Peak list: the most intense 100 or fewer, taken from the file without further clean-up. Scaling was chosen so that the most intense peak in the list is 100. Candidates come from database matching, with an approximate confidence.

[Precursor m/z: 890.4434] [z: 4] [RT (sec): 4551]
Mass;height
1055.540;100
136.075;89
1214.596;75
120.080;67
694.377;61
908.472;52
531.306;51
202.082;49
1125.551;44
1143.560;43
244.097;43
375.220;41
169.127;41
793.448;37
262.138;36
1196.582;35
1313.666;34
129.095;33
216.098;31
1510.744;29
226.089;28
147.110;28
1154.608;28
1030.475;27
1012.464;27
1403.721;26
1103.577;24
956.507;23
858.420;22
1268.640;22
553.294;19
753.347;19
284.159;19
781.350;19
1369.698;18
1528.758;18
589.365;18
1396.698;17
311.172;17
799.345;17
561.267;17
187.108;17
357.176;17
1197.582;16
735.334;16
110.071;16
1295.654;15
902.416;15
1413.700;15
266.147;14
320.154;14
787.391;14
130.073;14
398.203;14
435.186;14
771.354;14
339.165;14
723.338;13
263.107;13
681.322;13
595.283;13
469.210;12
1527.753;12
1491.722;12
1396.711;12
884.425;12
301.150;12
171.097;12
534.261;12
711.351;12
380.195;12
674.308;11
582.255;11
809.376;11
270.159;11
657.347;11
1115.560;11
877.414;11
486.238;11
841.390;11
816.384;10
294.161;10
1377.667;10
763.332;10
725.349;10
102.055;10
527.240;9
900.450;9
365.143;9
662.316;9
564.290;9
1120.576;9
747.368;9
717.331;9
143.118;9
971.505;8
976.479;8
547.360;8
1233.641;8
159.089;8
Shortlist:
  ENLFFNHQLAVTNPVSNYTTNVFDVYGVIDK (confident)
Mods: none | Error: -0.6 ppm | Explained intensity: 59% | Neutral mass: 3557.744 Da
Peaks accounted for: y9 (1055.540); immonium Y (136.075); b10 (1214.596); immonium F (120.080); y6 (694.377); y8 (908.472); internal SN (202.082); b9-H2O (1125.551); b9 (1143.560); y3 (375.220); y7 (793.448); y2 (262.138); b10-H2O (1196.582); b11 (1313.666); a2 (216.098); b13-H2O (1510.744); y1 (147.110); y10 (1154.608); b8 (1030.475); b8-H2O (1012.464); y11 (1268.640); internal PVS (284.159); y12 (1369.698); b13 (1528.758); b12-H2O (1396.698); internal NPV (311.172); internal PVSNY (561.267); internal VS (187.108); b3 (357.176); b10-H2O isotope (1197.582); immonium H (110.071); b11-H2O (1295.654); b7 (902.416); internal NPVS (398.203); internal DVYG (435.186); b3-H2O (339.165); internal VSN (301.150); a9 (1115.560); b4-H2O (486.238); a1 (102.055); internal FNHQ (527.240); internal SNY (365.143); internal PVSNYT (662.316)

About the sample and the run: Digestion protease: trypsin.